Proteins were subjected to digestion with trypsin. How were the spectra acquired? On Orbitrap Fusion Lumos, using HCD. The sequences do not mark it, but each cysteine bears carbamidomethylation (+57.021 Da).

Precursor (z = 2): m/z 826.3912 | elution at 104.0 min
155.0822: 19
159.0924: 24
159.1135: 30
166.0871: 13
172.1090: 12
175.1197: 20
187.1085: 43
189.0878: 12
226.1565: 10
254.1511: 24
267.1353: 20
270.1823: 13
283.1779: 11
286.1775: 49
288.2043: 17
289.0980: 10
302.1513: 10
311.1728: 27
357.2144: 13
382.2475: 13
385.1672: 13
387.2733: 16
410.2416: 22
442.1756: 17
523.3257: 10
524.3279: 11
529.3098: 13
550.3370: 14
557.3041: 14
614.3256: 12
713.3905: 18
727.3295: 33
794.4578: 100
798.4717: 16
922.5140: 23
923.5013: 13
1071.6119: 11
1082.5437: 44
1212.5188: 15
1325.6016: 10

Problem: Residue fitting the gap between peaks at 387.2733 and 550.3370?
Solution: The difference is 163.0637, which corresponds to tyrosine (Y), residue mass 163.0633.

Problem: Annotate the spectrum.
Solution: 175.1197 y1, 288.2043 y2, 387.2733 y3, 550.3370 y4, 794.4578 y6, 922.5140 y7, 1082.5437 y8, 442.1756 b4, 159.0924 Imm-W

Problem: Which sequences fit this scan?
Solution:
- [Gln->pyro-Glu]-QSWGQCQPFYVLR: 0.99

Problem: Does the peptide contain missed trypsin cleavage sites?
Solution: Zero.